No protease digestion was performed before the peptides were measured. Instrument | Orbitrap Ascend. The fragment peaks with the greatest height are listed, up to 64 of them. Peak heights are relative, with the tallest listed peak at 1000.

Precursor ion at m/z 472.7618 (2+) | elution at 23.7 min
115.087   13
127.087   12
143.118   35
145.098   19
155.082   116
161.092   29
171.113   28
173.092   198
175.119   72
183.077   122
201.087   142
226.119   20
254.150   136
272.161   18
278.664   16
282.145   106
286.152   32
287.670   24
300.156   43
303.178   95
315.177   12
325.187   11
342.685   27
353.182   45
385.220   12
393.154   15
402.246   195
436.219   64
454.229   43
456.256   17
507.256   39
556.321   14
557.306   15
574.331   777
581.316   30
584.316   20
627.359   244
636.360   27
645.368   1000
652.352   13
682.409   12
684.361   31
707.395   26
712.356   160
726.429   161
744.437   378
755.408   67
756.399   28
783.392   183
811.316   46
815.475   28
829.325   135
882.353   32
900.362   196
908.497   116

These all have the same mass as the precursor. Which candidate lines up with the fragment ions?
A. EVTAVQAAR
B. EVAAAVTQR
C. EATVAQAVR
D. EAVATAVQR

(D)
Matching the b and y ions to the spectrum gives 2 for A, 7 for B, 4 for C and 10 for D.

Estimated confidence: very strong, 99%
Marked peaks:
143.12  AV-CO internal
171.11  AV internal
173.09  a2
175.12  y1
183.08  b2-H2O
201.09  b2
272.16  a3
278.66  y5-H2O++
282.15  b3-H2O
286.15  y2-NH3
287.67  y5++
300.16  b3
303.18  y2
353.18  b4-H2O
385.22  y3-NH3
402.25  y3
454.23  b5-H2O
456.26  y4-NH3
556.32  y5-H2O
557.31  y5-NH3
574.33  y5
627.36  y6-H2O
645.37  y6
726.43  y7-H2O
744.44  y7
815.48  y8